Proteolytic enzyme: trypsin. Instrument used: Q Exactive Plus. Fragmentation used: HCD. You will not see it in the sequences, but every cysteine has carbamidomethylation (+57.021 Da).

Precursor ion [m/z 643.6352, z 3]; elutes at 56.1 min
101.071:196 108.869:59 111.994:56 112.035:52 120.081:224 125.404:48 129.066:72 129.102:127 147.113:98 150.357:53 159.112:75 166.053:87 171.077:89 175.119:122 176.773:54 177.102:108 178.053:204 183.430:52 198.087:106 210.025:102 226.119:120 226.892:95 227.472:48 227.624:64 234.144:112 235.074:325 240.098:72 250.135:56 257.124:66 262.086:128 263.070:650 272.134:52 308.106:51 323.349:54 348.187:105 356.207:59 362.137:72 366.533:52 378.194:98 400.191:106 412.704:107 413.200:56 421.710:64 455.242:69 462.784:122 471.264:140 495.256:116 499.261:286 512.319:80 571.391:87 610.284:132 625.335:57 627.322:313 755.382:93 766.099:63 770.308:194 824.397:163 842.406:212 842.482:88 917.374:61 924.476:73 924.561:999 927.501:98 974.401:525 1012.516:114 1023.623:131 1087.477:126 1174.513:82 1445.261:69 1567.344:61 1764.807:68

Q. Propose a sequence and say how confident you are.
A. RDQVQQSLGFCDFNSK
ID confidence: very high

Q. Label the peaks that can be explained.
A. immonium Q (101.071), immonium F (120.081), y1-H2O (129.102), y1 (147.113), y2 (234.144), b4^2 (250.135), b2 (272.134), y3 (348.187), b6^2 (378.194), b3 (400.191), b7-H2O^2 (412.704), b7-NH3^2 (413.200), b7^2 (421.710), a4 (471.264), y4 (495.256), b4 (499.261), y5 (610.284), b5 (627.322), b6 (755.382), y6 (770.308), b7-H2O (824.397), b7 (842.406), y7 (917.374), y8 (974.401), b9 (1012.516), y9 (1087.477), y10 (1174.513)